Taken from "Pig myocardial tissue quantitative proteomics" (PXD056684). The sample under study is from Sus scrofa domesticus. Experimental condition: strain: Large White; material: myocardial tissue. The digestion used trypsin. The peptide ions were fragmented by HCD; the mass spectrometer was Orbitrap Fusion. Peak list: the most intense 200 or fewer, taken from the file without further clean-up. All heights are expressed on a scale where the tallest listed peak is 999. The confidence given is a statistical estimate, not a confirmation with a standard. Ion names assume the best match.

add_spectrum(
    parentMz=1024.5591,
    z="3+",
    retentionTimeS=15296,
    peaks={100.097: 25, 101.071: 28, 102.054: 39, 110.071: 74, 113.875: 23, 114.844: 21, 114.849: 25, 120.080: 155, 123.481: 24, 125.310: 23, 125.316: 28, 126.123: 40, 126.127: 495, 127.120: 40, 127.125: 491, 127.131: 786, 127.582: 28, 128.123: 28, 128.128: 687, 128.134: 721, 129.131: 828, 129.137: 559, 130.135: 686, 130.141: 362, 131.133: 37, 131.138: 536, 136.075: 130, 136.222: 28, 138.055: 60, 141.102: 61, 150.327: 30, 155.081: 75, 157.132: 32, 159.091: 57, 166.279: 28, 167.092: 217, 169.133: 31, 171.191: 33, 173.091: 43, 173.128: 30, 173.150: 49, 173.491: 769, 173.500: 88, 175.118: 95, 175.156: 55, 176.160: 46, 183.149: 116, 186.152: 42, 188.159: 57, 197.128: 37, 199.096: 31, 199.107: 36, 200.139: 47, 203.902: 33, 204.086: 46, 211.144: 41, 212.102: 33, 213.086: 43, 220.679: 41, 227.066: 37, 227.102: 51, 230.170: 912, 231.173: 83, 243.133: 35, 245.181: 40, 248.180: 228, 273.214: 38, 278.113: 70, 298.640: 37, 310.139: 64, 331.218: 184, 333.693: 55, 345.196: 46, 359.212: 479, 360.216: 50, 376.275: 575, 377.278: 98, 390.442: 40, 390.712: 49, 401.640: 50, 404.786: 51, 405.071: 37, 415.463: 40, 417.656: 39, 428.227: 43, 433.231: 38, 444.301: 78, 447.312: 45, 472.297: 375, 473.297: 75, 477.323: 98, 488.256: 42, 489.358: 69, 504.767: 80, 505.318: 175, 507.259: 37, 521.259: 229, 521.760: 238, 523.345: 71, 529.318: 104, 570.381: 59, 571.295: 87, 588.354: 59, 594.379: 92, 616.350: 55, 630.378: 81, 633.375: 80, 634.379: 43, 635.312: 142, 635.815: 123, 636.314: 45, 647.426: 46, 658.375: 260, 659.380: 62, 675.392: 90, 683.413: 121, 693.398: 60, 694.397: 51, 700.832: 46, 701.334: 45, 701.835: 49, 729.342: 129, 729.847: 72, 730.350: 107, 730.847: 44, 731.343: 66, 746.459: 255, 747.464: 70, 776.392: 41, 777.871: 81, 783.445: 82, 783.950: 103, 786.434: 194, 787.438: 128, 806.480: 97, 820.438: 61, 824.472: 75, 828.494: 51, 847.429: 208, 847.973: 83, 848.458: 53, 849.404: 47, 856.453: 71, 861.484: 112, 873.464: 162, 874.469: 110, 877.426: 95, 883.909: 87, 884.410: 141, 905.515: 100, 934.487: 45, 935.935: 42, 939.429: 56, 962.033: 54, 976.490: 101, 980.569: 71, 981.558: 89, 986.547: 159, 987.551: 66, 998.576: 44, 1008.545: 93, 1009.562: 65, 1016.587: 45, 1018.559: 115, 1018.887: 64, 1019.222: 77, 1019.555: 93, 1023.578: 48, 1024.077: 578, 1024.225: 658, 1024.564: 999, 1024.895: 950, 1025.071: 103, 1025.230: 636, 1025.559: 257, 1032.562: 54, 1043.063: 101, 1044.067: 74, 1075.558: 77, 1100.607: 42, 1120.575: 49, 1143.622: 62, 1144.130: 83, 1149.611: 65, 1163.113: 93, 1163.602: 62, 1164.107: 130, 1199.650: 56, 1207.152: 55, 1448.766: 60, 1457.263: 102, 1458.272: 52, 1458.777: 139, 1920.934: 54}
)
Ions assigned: Q immonium = 101.07; E immonium = 102.05; F immonium = 120.08; reporter = 126.12; reporter = 126.13; reporter = 127.12; reporter = 127.13; reporter = 127.13; reporter = 128.12; reporter = 128.13; reporter = 128.13; reporter = 129.13; reporter = 129.14; reporter = 130.14; reporter = 130.14; reporter = 131.13; reporter = 131.14; Y immonium = 136.08; W immonium = 159.09; tag ion = 230.17; tag ion 13C = 231.17; a1+ = 331.22; b1+ = 359.21; b1+ 13C = 360.22; y1+ = 376.28; y1+ 13C = 377.28; LWQ internal = 428.23; a2+ = 444.30; b2+ = 472.30; b2+ 13C = 473.30; y2+ = 505.32; y3-NH3+ = 616.35; a3+ = 630.38; y3+ = 633.38; EK[TMT6plex]F internal = 634.38; b3+ = 658.38; b3+ 13C = 659.38; y7++ = 683.41; y4+ = 746.46; y4+ 13C = 747.46; y9++ = 783.45; y9++ 13C = 783.95; b4+ = 786.43; b4+ 13C = 787.44; y10++ = 847.97; y5+ = 861.48; b5+ = 873.46; b5+ 13C = 874.47; b6+ = 986.55; b6+ 13C = 987.55; p-NH3+++ = 1018.56; p-NH3+++ 13C = 1018.89; p-NH3+++ 13C2 = 1019.22; p-NH3+++ 13C3 = 1019.56; p+++ = 1024.23; p+++ 13C = 1024.56; p+++ 13C2 = 1024.90; p+++ 13C3 = 1025.23; y13++ = 1043.06; b7+ = 1149.61; b15++ = 1163.11; y16++ = 1207.15
Candidate peptides:
1. [TMT6plex]-ELWQSIYNLEAEK[TMT6plex]FDLQEK[TMT6plex] isolated at M+1 [85%]
Calculated monoisotopic mass: 3069.6631 Da
Intensity explained: 61%
Backbone bonds with an ion: 15 of 18
Protein: Troponin T, cardiac muscle (Tnnt2, H8WGD3)
Residues: 244-262
Organism: Sus scrofa
Neutral mass: 3070.655 Da (M+1 peak)
Order taken from the database: N8-L9, A11-E12, K13-F14